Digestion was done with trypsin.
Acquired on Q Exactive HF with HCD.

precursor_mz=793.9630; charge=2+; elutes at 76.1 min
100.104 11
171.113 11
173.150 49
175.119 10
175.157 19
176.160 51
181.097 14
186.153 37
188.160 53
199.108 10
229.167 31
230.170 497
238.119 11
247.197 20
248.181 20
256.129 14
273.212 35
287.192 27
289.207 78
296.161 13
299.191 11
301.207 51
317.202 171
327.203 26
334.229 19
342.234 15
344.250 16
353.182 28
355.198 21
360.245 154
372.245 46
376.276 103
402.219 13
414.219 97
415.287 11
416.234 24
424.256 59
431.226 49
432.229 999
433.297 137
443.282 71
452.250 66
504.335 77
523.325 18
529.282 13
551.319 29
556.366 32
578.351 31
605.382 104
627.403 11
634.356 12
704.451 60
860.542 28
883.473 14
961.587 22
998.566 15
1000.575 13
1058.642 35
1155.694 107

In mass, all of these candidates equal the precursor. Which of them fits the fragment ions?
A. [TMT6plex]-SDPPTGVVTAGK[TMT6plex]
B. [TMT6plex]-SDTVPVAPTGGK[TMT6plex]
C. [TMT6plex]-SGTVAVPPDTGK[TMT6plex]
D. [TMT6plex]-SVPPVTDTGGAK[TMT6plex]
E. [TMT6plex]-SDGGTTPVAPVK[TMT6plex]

Pick A, [TMT6plex]-SDPPTGVVTAGK[TMT6plex].

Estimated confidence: almost certain
What each peak is: 376.276 -> y1 +K[TMT6plex]; 433.297 -> y2 +G; 504.335 -> y3 +A; 605.382 -> y4 +T; 704.451 -> y5 +V; 860.542 -> y7 +GV; 961.587 -> y8 +T; 1058.642 -> y9 +P; 1155.694 -> y10 +P; 578.351 -> y10++; 317.202 -> b1 +[TMT6plex]-S; 432.229 -> b2 +D; 529.282 -> b3 +P; 883.473 -> b7; 415.287 -> y2-H2O; 414.219 -> b2-H2O; 289.207 -> a1; 171.113 -> internal PT-CO; 181.097 -> internal PT-H2O; 199.108 -> internal PT; 238.119 -> internal PTG-H2O; 256.129 -> internal PTG; 296.161 -> internal PPT; 353.182 -> internal PPTG; 355.198 -> internal PTGV; 452.250 -> internal PPTGV; 551.319 -> internal PPTGVV; 230.170 -> intact tag